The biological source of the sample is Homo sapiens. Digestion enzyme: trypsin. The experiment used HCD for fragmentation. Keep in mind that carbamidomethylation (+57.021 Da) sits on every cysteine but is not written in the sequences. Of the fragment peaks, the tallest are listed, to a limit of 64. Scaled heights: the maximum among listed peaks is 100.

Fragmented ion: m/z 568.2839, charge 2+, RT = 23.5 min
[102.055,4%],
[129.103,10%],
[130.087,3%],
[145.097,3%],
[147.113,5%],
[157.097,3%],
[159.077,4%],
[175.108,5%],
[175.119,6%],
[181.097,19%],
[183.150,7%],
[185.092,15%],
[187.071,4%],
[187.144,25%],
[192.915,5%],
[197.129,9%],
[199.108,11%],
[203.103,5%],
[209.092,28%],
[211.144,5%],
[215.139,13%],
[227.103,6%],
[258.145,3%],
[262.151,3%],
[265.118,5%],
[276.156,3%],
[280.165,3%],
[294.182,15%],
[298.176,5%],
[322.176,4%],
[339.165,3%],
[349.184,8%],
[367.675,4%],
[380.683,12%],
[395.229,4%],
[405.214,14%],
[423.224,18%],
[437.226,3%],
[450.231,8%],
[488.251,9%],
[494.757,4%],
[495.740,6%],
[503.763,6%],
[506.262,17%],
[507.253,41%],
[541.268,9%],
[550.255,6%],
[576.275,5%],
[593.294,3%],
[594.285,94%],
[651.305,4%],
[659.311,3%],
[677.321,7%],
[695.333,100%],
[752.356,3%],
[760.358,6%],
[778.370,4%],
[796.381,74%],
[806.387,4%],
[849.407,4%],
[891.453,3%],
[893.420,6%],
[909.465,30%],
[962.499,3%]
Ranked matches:
  EPLTTSGTSSR (confidence 99%)
Modifications: none | Formula: C45H78N14O20 | Cleavages seen: 10 of 10 | Source protein: Cytosolic phospholipase A2 delta (PLA2G4D, Q86XP0) | Residues: 563-573 | Organism: Homo sapiens | Observed mass: 1134.553 Da
Peak assignments: [(102.055, "a1"), (159.077, "int(GT)"), (175.108, "int(TT-CO)"), (175.119, "y1"), (183.150, "int(PL-CO)"), (185.092, "int(TT-H2O)"), (187.144, "int(LT-CO)"), (197.129, "int(LT-H2O)"), (199.108, "a2"), (203.103, "int(TT)"), (209.092, "b2-H2O"), (211.144, "int(PL)"), (215.139, "int(LT)"), (227.103, "b2"), (262.151, "y2"), (322.176, "b3-H2O"), (339.165, "y7-H2O²⁺"), (349.184, "y3"), (423.224, "b4-H2O"), (450.231, "y4"), (494.757, "y10-H2O²⁺"), (503.763, "y10²⁺"), (507.253, "y5"), (576.275, "y6-H2O"), (594.285, "y6"), (677.321, "y7-H2O"), (695.333, "y7"), (778.370, "y8-H2O"), (796.381, "y8"), (891.453, "y9-H2O"), (909.465, "y9")]